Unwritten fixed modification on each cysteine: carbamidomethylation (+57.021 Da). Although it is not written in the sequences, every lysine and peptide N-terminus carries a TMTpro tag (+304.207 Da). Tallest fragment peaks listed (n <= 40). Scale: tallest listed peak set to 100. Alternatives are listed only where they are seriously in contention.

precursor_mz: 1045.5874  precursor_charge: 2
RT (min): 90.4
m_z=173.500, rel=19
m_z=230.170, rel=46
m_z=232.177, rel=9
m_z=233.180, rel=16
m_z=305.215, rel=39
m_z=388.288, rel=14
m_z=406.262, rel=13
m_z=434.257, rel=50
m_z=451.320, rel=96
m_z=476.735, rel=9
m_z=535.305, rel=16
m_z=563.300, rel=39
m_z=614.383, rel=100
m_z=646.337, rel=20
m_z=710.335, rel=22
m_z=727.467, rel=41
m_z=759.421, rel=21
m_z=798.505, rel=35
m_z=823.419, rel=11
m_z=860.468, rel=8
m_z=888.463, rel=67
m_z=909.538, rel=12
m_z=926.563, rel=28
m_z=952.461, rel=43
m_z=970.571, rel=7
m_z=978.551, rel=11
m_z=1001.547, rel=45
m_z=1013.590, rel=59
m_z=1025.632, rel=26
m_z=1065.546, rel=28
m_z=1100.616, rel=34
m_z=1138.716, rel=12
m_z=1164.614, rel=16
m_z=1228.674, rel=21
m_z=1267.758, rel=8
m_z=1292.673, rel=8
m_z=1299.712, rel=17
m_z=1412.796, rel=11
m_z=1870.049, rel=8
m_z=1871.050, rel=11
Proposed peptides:
- EEM[+15.9949]LEIVQAIYK [99%]
Mods: oxidation on M3
Molecular formula: C82[13C]14H158N16[15N]4O28S
Error: -1.1 ppm
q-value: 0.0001
Order not fixed by the main ion series: none
Fragment assignments: 451.32 -> y1, 614.38 -> y2, 727.47 -> y3, 798.51 -> y4, 926.56 -> y5, 1025.63 -> y6, 1138.72 -> y7, 1267.76 -> y8, 434.26 -> b1, 563.30 -> b2, 710.34 -> b3, 823.42 -> b4, 952.46 -> b5, 1065.55 -> b6, 1164.61 -> b7, 1292.67 -> b8, 909.54 -> y5-NH3, 646.34 -> b3-CH4SO, 759.42 -> b4-CH4SO, 888.46 -> b5-CH4SO, 1001.55 -> b6-CH4SO, 1100.62 -> b7-CH4SO, 1228.67 -> b8-CH4SO, 1299.71 -> b9-CH4SO, 1412.80 -> b10-CH4SO, 406.26 -> a1, 535.31 -> a2, 1013.59 -> precursor-CH4SO^2, 305.22 -> tag ion

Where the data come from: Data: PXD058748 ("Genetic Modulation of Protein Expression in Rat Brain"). The sample originates from Rattus norvegicus. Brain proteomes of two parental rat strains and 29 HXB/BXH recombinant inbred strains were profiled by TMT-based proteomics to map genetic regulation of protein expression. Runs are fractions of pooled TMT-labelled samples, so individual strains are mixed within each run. Experimental condition: material: whole brain. Proteins were digested with trypsin. Instrument and fragmentation method: Orbitrap Fusion, HCD.